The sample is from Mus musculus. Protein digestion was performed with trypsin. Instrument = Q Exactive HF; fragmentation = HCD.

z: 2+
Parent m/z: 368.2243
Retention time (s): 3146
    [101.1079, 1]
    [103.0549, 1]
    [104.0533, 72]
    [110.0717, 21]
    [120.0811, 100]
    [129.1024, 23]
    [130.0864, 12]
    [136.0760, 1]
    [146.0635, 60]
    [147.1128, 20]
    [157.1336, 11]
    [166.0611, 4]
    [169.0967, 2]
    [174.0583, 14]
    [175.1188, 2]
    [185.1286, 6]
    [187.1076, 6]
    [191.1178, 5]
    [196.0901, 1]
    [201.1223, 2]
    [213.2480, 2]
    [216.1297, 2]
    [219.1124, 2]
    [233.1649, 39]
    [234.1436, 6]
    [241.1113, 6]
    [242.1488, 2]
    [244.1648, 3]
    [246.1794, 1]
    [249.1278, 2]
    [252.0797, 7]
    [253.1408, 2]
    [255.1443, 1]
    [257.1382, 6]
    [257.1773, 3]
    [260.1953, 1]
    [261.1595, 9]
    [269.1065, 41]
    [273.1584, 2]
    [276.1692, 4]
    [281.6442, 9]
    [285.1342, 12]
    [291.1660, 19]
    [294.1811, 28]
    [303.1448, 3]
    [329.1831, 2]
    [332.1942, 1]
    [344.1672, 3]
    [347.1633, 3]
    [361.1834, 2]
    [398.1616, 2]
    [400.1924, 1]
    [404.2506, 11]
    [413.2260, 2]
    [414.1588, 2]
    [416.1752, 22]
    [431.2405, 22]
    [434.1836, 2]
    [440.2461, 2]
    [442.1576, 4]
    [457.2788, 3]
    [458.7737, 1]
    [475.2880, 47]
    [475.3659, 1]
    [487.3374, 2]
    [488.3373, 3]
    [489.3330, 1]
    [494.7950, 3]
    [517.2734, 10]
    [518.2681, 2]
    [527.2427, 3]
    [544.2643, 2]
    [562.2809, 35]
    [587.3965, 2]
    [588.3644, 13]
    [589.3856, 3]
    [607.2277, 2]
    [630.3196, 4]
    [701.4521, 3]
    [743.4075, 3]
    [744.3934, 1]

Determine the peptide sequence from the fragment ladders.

The precursor has m/z 368.2243 and charge 2+, which gives a neutral mass of 734.434 Da.

y ladder from the C-terminus, baseline water + proton = 19.018:
y1 147.1128: +128.0950 = K
y2 234.1436: +87.0308 = S
y3 291.1660: +57.0224 = G
y4 404.2506: +113.0846 = L/I
y5 475.2880: +71.0374 = A
y6 588.3644: +113.0764 = L/I
How far from the last y ion to MH+? 147.08 = F

For the b series, read from the N-terminus and start from a proton (1.007):
b2 261.1595: +260.1522 = a mass that would fit F + L/I
b3 332.1942: +71.0347 = A

FLALGSK matches; calculated mass 734.433 Da. The steps do not tell L from I, so the letters chosen there are not shown by the ladders.

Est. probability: 0.98
Labelled peaks: Imm-K at 101.11; Imm-F at 120.08; y1-H2O at 129.10; y1-NH3 at 130.09; y1 at 147.11; a2 at 233.16; y2 at 234.14; int(ALG) at 242.15; b2 at 261.16; y3-H2O at 273.16; y3 at 291.17; int(ALGS) at 329.18; b3 at 332.19; y4 at 404.25; y5-H2O at 457.28; y5 at 475.29; y6 at 588.36